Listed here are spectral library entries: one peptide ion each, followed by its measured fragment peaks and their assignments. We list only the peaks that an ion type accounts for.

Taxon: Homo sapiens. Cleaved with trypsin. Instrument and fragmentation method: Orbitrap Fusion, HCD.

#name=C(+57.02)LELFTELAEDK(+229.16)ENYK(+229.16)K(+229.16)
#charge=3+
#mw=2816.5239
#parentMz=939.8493
# m/z,RelativeIntensity,label
120.08,122,immonium F
133.04,180,a1
136.08,72,immonium Y
215.14,51,int. LE-CO
230.17,597,cleaved tag
243.13,96,int. LE
246.13,999,a2
274.12,579,b2
375.17,49,a3
376.27,204,y1
385.15,45,b3-H2O
403.16,755,b3
505.82,42,y4(2+)
516.25,75,b4
733.53,56,y2
748.97,303,y6(2+)
806.49,82,y7(2+)
871.01,91,y8(2+)
896.60,51,y3
906.53,157,y9(2+)
963.07,139,y10(2+)
1027.59,128,y11(2+)
1078.11,225,y12(2+)
1139.69,53,y5
1151.65,217,y13(2+)
1208.19,103,y14(2+)
1272.70,85,y15(2+)
//
Match confidence: 0.99